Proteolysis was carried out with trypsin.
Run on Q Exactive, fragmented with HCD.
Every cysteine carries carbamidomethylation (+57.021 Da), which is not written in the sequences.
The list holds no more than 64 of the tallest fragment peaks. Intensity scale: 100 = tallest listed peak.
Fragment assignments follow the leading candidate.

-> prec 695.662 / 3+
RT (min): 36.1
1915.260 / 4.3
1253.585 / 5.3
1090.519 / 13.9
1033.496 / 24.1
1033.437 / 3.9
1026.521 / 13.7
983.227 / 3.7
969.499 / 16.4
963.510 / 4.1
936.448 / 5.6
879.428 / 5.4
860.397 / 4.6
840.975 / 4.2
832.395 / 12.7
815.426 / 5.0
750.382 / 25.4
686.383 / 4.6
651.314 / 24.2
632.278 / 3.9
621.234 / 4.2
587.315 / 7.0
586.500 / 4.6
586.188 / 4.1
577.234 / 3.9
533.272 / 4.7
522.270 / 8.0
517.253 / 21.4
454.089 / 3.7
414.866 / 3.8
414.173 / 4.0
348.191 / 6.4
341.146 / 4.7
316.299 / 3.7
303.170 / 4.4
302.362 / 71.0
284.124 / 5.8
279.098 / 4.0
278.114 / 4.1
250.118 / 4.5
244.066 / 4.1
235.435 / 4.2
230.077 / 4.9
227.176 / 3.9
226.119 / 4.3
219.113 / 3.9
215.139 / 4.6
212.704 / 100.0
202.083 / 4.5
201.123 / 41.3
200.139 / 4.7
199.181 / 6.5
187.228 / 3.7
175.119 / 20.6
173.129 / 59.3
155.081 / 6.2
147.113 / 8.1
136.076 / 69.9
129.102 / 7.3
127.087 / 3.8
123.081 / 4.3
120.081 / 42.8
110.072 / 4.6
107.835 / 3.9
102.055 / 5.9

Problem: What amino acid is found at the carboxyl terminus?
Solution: R, arginine.

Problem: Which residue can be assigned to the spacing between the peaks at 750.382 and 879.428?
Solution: Gap: 129.046 | Match: glutamate (E) | Residue mass: 129.043

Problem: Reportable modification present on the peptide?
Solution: Yes. On the peptide: oxidation on M16.

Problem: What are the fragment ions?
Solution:
  175.12 y1
  522.27 y4
  651.31 y5
  750.38 y6
  879.43 y7
  936.45 y8
  1033.50 y9
  517.25 y9(2+)
  1090.52 y10
  1253.59 y11
  201.12 b2
  348.19 b3
  533.27 b5
  832.40 b8
  587.32 y5-CH4SO
  686.38 y6-CH4SO
  815.43 y7-CH4SO
  969.50 y9-CH4SO
  1026.52 y10-CH4SO
  860.40 y16-H2O(2+)
  173.13 a2
  127.09 internal-GP-CO
  155.08 internal-GP
  219.11 internal-FA
  250.12 internal-NY-CO
  278.11 internal-NY
  284.12 internal-PGE
  341.15 internal-GPGE
  414.17 internal-NGQN
  102.06 E immonium
  120.08 F immonium
  136.08 Y immonium

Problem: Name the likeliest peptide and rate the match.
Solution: SLFANGQNYGPGEVEM[Oxidation]SLR
Chance of being right: 0.99